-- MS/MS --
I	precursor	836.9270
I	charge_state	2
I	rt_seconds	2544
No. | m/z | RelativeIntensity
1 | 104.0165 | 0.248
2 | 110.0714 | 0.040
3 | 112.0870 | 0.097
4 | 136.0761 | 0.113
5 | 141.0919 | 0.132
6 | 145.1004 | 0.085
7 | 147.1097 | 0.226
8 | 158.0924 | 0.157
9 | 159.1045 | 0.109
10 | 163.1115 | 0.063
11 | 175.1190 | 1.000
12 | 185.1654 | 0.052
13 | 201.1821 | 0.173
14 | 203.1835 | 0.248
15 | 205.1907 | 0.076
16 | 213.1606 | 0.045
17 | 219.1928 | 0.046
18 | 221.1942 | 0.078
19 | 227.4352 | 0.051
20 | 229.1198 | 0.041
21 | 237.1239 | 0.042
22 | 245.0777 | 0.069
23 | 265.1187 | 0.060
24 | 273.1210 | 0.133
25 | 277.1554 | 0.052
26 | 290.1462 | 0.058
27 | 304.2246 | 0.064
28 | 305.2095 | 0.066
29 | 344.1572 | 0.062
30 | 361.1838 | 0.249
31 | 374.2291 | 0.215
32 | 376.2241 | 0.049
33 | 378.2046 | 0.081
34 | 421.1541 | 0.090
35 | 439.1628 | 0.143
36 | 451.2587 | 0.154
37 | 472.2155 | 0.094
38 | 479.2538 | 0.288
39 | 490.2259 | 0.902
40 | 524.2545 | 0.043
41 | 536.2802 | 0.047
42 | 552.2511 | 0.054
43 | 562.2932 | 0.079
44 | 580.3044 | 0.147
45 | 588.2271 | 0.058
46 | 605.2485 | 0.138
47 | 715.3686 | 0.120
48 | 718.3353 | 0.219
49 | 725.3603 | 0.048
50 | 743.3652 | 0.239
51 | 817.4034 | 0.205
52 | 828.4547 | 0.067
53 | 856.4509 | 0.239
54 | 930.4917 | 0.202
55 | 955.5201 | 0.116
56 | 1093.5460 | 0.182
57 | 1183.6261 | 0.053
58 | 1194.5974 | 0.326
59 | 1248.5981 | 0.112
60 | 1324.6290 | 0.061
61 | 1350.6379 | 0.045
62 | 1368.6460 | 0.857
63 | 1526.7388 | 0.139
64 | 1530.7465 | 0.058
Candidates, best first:
1. [iTRAQ8plex]-C[Propionamide]TYLVLDEADR, 90%
Molecular formula: C65[13C]7H117N18[15N]O24S | Calculated mass: 1671.8445 Da | Precursor mass error: -3.0 ppm | Share of listed intensity explained: 64% | Bond coverage: 10 of 10 | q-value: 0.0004 | Protein match: RNA helicase (DDX17, A0A452FIP5) | Measured neutral mass: 1671.839 Da | Order not fixed by the main ion series: none
Explained peaks: Imm-R-NH3 112.0870; Imm-Y 136.0761; y1-NH3 158.0924; y1 175.1190; int. LV-CO 185.1654; int. LV 213.1606; int. LD 229.1198; int. TY-CO 237.1239; int. DE 245.0777; int. TY 265.1187; y2-NH3 273.1210; int. YL 277.1554; y2 290.1462; whole tag 305.2095; y3-NH3 344.1572; y3 361.1838; int. YLV 376.2241; int. TYL 378.2046; a1 451.2587; y4-H2O 472.2155; b1 479.2538; y4 490.2259; b2-H2O 562.2932; b2 580.3044; y5-NH3 588.2271; y5 605.2485; a3 715.3686; y6 718.3353; b3-H2O 725.3603; b3 743.3652; y7 817.4034; a4 828.4547; b4 856.4509; y8 930.4917; b5 955.5201; y9 1093.5460; b7 1183.6261; y10 1194.5974

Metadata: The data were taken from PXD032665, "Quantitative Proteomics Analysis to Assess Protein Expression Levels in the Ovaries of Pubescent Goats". The sample is from Capra hircus. The sample: strain: Anhui white goat; material: ovary; itraq mix: prepubertal and pubertal ovaries. The peptides result from digestion with trypsin. Acquisition was done on Q Exactive HF.